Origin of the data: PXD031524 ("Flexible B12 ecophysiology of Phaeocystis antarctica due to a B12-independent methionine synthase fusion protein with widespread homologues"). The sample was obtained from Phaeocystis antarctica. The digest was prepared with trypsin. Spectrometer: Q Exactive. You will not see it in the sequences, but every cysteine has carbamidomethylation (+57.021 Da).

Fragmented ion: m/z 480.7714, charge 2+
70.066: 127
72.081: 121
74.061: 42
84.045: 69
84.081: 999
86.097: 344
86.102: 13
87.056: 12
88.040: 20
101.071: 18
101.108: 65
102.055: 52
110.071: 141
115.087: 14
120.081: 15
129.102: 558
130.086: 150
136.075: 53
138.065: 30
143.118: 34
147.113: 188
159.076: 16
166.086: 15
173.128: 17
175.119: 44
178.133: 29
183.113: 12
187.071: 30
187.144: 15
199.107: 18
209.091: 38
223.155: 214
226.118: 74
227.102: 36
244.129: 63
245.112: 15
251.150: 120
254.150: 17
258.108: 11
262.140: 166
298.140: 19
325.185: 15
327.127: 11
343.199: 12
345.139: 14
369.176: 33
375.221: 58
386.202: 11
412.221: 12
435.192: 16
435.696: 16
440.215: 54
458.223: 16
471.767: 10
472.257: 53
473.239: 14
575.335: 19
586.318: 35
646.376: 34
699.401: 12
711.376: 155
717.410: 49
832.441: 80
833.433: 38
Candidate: KDAASLIDK (99%)
Elemental formula: C41H73N11O15
Calculated mass: 959.5288 Da
Precursor mass error: -0.5 ppm
Matched intensity: 65%
Cleavages seen: 8 of 8
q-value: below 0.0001
Protein match: ATP synthase CF0 B' subunit (atpG, G9FIC5)
Annotation: 147.113 y1+, 262.140 y2+, 375.221 y3+, 575.335 y5+, 646.376 y6+, 717.410 y7+, 832.441 y8+, 244.129 b2+, 386.202 b4+, 473.239 b5+, 586.318 b6+, 699.401 b7+, 129.102 y1-H2O+, 130.086 y1-NH3+, 245.112 y2-NH3+, 226.118 b2-H2O+, 227.102 b2-NH3+, 298.140 b3-NH3+, 369.176 b4-NH3+, 101.108 a1+, 471.767 p-H2O++, 472.257 p-NH3++, 258.108 int DAA, 343.199 int AASL, 345.139 int DAAS, 84.081 immonium K-NH3, 86.097 immonium L/I, 88.040 immonium D